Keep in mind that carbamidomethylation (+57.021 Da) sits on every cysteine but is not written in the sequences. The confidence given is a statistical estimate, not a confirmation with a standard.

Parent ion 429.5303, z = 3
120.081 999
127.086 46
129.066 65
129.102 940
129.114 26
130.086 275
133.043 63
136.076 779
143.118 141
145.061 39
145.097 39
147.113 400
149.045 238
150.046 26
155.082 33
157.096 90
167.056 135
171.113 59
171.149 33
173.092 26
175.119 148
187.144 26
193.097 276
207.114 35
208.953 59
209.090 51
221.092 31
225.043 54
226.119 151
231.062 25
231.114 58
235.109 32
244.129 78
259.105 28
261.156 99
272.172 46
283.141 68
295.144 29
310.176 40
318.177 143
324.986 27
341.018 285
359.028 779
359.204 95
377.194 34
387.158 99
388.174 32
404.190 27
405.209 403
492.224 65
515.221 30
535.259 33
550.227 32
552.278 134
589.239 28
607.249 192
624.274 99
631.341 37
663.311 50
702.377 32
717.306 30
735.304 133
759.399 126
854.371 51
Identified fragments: 147.113 [y1+], 261.156 [y2+], 318.177 [y3+], 405.209 [y4+], 552.278 [y5+], 221.092 [b2+], 377.194 [b3+], 492.224 [b4+], 607.249 [b5+], 735.304 [b6+], 129.102 [y1-H2O+], 130.086 [y1-NH3+], 244.129 [y2-NH3+], 663.311 [y6-NH3+], 589.239 [b5-H2O+], 193.097 [a2+], 145.061 [internal SG], 207.114 [internal FS-CO], 231.062 [internal DD], 235.109 [internal FS], 259.105 [internal SGN], 515.221 [internal RDDQ], 550.227 [internal YRDD], 120.081 [Imm-F], 129.114 [Imm-R], 136.076 [Imm-Y]
Top candidate: GYRDDQFSGNK (confidence 0.99)
PTMs: none
Theoretical neutral mass: 1285.5687 Da
Precursor error: +0.3 ppm
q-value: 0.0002
Observed mass: 1285.569 Da

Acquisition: Proteins were subjected to digestion with trypsin. For these measurements the instrument was Q Exactive HF and fragmentation was done by HCD.